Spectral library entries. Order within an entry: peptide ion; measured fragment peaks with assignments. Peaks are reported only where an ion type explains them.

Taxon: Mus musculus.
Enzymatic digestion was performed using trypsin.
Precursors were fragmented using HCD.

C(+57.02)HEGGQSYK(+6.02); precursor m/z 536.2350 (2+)
* 110.071 26 "imm. H"
* 133.043 6 "a1"
* 135.122 46 "y1-18"
* 136.076 60 "imm. Y"
* 136.106 32 "y1-17"
* 153.133 47 "y1"
* 186.088 3 "internal GQ"
* 267.108 4 "internal HE"
* 270.101 17 "a2"
* 280.086 4 "b2-18"
* 298.096 100 "b2"
* 316.196 24 "y2"
* 403.227 24 "y3"
* 409.129 5 "b3-18"
* 427.139 30 "b3"
* 456.218 50 "y8(2+)"
* 527.227 17 "precursor-18(2+)"
* 527.721 28 "precursor-17(2+)"
* 645.328 62 "y6"
* 652.214 5 "b6-17"
* 669.243 11 "b6"
* 738.263 20 "b7-18"
* 756.270 12 "b7"
* 756.360 17 "y7-18"
* 774.371 82 "y7"
* 901.324 3 "b8-18"
* 911.430 4 "y8"
Reliability: high

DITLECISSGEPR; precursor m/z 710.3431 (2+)
* 175.119 10 "y1"
* 187.144 46 "internal IT-28"
* 197.128 6 "internal IT-18"
* 201.123 100 "a2"
* 215.139 29 "internal IT"
* 229.118 73 "b2"
* 233.059 3 "internal EC"
* 243.134 10 "internal LE"
* 255.145 15 "y2-17"
* 272.171 79 "y2"
* 302.171 4 "a3"
* 312.155 69 "b3-18"
* 326.171 3 "internal TLE-18"
* 330.166 46 "b3"
* 344.182 10 "internal TLE"
* 346.143 7 "internal LEC"
* 401.214 3 "y3"
* 425.239 22 "b4-18"
* 443.250 4 "b4"
* 447.190 6 "internal TLEC"
* 458.236 16 "y4"
* 545.268 25 "y5"
* 554.283 3 "b5-18"
* 572.292 4 "b5"
* 632.299 58 "y6"
* 657.292 3 "b6-18"
* 675.299 5 "b6"
* 745.383 24 "y7"
* 848.393 70 "y8"
* 849.384 22 "y8 iso1"
* 959.424 10 "y9-18"
* 977.435 84 "y9"
* 1090.519 26 "y10"
* 1191.567 23 "y11"
Reliability: high

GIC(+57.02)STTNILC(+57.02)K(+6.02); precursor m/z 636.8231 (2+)
* 133.043 97 "imm. C(cam)"
* 135.122 16 "y1-18"
* 136.107 13 "y1-17"
* 143.118 100 "a2"
* 153.133 26 "y1"
* 171.113 19 "b2"
* 200.139 7 "internal NI-28"
* 216.098 5 "internal TN"
* 220.075 12 "internal C(+57.02)S-28"
* 228.134 7 "internal NI"
* 230.059 5 "internal C(+57.02)S-18"
* 246.124 6 "internal IC(+57.02)-28"
* 248.070 12 "internal C(+57.02)S"
* 274.121 13 "internal IC(+57.02)"
* 295.153 6 "y2-18"
* 296.137 4 "y2-17"
* 313.163 55 "y2"
* 329.181 5 "internal TNI"
* 331.143 13 "b3"
* 419.234 3 "y7-18(2+)"
* 426.248 34 "y3"
* 430.230 4 "internal TTNI"
* 539.331 11 "y4"
* 542.765 5 "y9-18(2+)"
* 551.771 3 "y9(2+)"
* 653.375 15 "y5"
* 754.423 20 "y6"
* 855.470 25 "y7"
* 924.490 4 "y8-18"
* 942.502 33 "y8"
* 1102.533 19 "y9"
Reliability: high